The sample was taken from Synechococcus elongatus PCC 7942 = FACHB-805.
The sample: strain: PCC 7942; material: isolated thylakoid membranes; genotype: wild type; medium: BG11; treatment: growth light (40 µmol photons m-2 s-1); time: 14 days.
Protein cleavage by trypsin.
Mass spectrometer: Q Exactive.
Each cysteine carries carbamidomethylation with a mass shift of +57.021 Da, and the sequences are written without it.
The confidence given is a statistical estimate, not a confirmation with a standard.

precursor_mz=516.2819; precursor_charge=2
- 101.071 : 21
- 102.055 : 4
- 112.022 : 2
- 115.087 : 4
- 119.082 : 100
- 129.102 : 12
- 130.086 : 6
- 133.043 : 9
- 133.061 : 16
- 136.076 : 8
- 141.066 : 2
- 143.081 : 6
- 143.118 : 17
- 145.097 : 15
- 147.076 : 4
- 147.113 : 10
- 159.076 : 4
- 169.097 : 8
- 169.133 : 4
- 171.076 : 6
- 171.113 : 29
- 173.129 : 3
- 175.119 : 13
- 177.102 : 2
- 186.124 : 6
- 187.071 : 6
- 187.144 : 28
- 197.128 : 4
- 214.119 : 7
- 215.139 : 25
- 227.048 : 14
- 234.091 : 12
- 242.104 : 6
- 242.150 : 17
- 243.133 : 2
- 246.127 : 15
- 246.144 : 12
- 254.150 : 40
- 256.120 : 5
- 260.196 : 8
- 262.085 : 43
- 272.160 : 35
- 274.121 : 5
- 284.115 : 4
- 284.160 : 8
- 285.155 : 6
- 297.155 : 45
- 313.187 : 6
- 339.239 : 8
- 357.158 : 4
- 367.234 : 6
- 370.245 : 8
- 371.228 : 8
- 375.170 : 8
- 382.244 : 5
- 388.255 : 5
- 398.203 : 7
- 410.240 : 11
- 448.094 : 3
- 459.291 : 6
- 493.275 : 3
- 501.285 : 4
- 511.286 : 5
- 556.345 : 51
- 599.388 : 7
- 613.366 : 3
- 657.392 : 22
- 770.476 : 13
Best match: TCLTPAQLK (0.99)
Monoisotopic mass: 1030.5481 Da
Cleavages seen: 7 of 8
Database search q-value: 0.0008
Protein match: Phosphate-binding protein (Synpcc7942_2444, Q31KE5)
Position in protein: 134-142
Species: Synechococcus elongatus
Neutral mass: 1030.549 Da
Cleavage: one end was not made by the enzyme
Peak labels: {"556.345": "y5", "297.155": "int. PAQ", "262.085": "b2", "657.392": "y6", "101.071": "Q immonium", "770.476": "y7", "234.091": "a2", "129.102": "y1-H2O", "410.240": "int. PAQL", "147.113": "y1", "133.043": "C(cam) immonium", "260.196": "y2", "370.245": "y3-H2O", "371.228": "y3-NH3", "375.170": "b3", "398.203": "int. TPAQ", "130.086": "y1-NH3", "459.291": "y4", "313.187": "int. AQL", "388.255": "y3", "357.158": "b3-H2O"}